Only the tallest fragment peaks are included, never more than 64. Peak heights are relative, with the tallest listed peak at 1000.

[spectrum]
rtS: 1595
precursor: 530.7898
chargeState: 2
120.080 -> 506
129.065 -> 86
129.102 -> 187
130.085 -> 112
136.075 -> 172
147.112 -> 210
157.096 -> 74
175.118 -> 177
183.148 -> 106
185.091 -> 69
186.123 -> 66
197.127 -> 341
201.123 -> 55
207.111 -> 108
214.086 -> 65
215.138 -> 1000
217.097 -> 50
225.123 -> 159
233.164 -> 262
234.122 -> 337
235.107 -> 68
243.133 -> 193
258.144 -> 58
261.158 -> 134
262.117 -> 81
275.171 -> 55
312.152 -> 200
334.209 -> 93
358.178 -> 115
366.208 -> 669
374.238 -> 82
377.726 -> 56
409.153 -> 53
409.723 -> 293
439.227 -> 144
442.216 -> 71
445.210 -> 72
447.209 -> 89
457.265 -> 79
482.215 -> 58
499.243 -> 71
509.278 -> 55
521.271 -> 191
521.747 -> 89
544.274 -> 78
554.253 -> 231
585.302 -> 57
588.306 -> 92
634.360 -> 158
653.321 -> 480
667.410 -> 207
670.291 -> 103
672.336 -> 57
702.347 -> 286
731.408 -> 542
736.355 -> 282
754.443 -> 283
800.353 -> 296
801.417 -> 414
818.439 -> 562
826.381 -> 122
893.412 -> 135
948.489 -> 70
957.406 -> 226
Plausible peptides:
* EISPIM(ox)VQK (0.99)
Molecular formula: C46H81N11O15S
Calculated mass: 1059.5634 Da
Order not shown by the fragments: E1-I2
Peak labels: [(129.102, "y1-18"), (130.085, "y1-17"), (147.112, "y1"), (157.096, "internal-SP-28"), (185.091, "internal-SP"), (201.123, "internal-IS"), (215.138, "a2"), (225.123, "b2-18"), (243.133, "b2"), (258.144, "y2-17"), (275.171, "y2"), (312.152, "b3-18"), (334.209, "y6-64^2"), (358.178, "internal-PIM(ox)"), (366.208, "y6^2"), (374.238, "y3"), (377.726, "y7-64^2"), (409.723, "y7^2"), (445.210, "internal-SPIM(ox)"), (457.265, "y8-18^2"), (521.271, "y4"), (585.302, "internal-PIM(ox)VQ"), (634.360, "y5"), (667.410, "y6-64"), (731.408, "y6"), (754.443, "y7-64"), (801.417, "y7-17"), (818.439, "y7")]

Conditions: The biological source of the sample is Caenorhabditis elegans. Recorded for this sample: material: embryos; treatment: heat stress (26 °C); extract: GFP-Trap immunoprecipitation. The peptides result from digestion with trypsin. Acquisition details: instrument Orbitrap Exploris 480, fragmentation HCD.